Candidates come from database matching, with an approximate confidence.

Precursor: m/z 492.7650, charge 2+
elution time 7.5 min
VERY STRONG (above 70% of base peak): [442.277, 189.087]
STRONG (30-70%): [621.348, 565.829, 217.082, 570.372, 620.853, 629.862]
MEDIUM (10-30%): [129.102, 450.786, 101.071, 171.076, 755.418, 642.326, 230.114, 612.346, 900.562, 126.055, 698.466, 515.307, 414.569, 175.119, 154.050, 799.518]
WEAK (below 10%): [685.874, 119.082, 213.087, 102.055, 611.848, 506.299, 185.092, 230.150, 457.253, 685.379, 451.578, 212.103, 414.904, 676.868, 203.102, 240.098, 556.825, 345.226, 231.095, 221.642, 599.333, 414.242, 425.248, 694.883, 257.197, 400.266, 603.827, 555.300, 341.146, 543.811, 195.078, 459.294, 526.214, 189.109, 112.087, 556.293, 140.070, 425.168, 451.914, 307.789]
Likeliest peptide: TQISAAHTR [90%]
Calculated mass: 983.5148 Da | Precursor error: +0.6 ppm | Bonds covered: 4 of 8 | Protein: 2-amino-3-ketobutyrate coenzyme A ligase (kbl, B2ULD3) | Position in protein: 370-378 | Protein's organism: Akkermansia muciniphila | Residues the ladder does not order: T1-Q2, A5-T8
Peak identities: 101.071: imm(Q) | 112.087: imm(R-NH3) | 175.119: y1 | 212.103: b2-H2O | 213.087: b2-NH3 | 230.114: b2 | 555.300: y5 | 642.326: y6 | 755.418: y7
Another precursor seems to contribute: SEQTETTKKPGLR (3+), giving 217.082: b2 | 345.226: y3 | 442.277: y4 | 570.372: y5 | 698.466: y6 | 799.518: y7 | 900.562: y8

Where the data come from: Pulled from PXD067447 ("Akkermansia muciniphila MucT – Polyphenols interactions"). The sample comes from Akkermansia muciniphila ATCC BAA-835. Recorded for this sample: strain: MucT (ATCC BAA-835); material: cells; medium: basal medium; treatment: vehicle control; time: 21 h. Digestion protease: trypsin. Mass spectrometer: Orbitrap Exploris 480. Fragmentation method: HCD.